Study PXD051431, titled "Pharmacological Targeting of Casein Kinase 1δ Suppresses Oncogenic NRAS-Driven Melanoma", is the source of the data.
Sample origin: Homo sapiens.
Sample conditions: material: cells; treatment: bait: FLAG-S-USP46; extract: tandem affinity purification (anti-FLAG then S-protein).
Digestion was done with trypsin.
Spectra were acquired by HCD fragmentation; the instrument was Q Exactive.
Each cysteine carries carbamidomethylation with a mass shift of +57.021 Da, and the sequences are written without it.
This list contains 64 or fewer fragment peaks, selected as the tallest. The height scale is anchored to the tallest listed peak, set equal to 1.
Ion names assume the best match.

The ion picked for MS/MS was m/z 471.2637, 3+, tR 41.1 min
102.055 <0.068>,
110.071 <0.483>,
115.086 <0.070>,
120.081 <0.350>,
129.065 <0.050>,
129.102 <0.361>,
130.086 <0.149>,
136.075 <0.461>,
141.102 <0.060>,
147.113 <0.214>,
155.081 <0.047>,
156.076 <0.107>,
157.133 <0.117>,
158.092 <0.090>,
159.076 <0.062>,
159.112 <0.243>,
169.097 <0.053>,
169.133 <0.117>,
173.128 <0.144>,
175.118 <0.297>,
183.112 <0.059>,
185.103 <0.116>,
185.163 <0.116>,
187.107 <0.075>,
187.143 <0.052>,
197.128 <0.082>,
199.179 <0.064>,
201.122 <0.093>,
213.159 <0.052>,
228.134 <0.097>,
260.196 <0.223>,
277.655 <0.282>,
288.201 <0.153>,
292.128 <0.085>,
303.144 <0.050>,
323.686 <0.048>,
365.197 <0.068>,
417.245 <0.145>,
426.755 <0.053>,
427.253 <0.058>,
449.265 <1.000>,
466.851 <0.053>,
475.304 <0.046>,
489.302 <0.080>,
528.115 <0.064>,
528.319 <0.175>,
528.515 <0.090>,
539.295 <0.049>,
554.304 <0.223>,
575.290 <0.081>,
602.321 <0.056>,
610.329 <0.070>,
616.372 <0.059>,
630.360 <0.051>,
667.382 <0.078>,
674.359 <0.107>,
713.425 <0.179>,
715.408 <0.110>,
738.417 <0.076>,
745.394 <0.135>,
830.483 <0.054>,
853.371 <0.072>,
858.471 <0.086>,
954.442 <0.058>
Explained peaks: 147.11 (y1 +K), 260.20 (y2 +L), 159.11 (y3++ +G), 616.37 (y6 +DLA), 745.39 (y7 +E), 554.30 (b5), 277.66 (b5++), 667.38 (b6 +L), 129.10 (y1-H2O), 130.09 (y1-NH3), 102.06 (a1)
Assignment: EKAQPLEDLAGLK (0.90)
Mods: none
Calculated mass: 1410.7718 Da
Explained intensity: 24%
From protein: Proliferation marker protein Ki-67 (MKI67, P46013)
Taxon: Homo sapiens
Measured neutral mass: 1410.769 Da
Residues the ladder does not order: E1-P5, D8-A10